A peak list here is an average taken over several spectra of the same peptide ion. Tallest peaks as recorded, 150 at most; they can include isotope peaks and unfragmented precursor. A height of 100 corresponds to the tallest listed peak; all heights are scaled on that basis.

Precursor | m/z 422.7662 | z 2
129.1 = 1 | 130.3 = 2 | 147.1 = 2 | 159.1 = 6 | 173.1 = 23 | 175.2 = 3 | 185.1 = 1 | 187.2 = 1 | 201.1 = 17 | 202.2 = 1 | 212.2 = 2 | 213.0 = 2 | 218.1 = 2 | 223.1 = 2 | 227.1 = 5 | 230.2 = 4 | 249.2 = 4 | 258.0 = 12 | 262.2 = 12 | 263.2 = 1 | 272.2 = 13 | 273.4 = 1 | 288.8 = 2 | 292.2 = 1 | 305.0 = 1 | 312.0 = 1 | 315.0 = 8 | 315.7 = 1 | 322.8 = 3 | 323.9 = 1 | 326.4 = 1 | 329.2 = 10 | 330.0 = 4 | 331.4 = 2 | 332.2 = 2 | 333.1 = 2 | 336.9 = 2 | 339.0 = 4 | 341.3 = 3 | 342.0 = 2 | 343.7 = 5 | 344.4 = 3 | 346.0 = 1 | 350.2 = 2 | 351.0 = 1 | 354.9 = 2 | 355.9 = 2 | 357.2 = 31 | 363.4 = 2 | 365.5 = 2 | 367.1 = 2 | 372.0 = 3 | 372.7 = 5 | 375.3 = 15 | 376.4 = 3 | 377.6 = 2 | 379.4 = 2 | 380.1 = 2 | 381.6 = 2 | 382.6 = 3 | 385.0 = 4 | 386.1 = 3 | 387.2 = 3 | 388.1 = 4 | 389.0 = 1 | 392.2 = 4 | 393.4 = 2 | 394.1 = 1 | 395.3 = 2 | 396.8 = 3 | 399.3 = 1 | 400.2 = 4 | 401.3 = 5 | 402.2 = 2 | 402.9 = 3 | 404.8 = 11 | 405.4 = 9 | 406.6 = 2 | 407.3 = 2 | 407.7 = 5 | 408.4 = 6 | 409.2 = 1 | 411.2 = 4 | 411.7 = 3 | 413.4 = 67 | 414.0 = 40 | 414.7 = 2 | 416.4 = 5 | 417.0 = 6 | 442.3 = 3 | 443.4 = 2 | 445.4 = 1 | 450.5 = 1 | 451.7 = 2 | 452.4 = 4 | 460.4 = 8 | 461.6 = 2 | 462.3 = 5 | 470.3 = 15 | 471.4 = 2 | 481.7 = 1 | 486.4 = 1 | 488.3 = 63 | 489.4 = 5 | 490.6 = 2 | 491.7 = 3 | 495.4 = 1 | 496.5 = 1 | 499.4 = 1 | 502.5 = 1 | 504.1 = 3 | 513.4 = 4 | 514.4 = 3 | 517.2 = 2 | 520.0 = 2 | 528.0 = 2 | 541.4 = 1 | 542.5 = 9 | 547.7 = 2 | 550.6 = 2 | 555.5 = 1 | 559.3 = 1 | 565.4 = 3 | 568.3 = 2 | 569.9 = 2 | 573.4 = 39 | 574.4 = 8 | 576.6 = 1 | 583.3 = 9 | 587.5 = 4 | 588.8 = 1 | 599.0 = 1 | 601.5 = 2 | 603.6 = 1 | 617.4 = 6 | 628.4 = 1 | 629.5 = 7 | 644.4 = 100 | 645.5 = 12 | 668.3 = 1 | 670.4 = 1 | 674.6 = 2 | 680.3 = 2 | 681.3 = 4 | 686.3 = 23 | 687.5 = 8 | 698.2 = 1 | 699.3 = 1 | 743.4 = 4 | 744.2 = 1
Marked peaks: 175.2 is y1, 262.2 is y2, 375.3 is y3, 488.3 is y4, 644.4 is y6, 201.1 is b2, 258.0 is b3, 357.2 is b4, 470.3 is b5, 583.3 is b6, 565.4 is b6-H2O, 173.1 is a2, 230.2 is a3, 329.2 is a4, 413.4 is precursor-H2O++, 376.4 is y3 M+1, 471.4 is b5 M+1, 489.4 is y4 M+1, 645.5 is y6 M+1
Peptide candidates: {"SLGVLLSR": "99%"}
Modified residues: none
Calculated mass: 843.5178 Da
Source protein: Probable methionine--tRNA ligase, mitochondrial (SPAC27E2.06c, O14000)
Order not fixed by the main ion series: S1-L2

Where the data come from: Organism(s): Schizosaccharomyces pombe. Fragmentation method: CID. Fragment masses are of low resolution, good to about 0.5 m/z.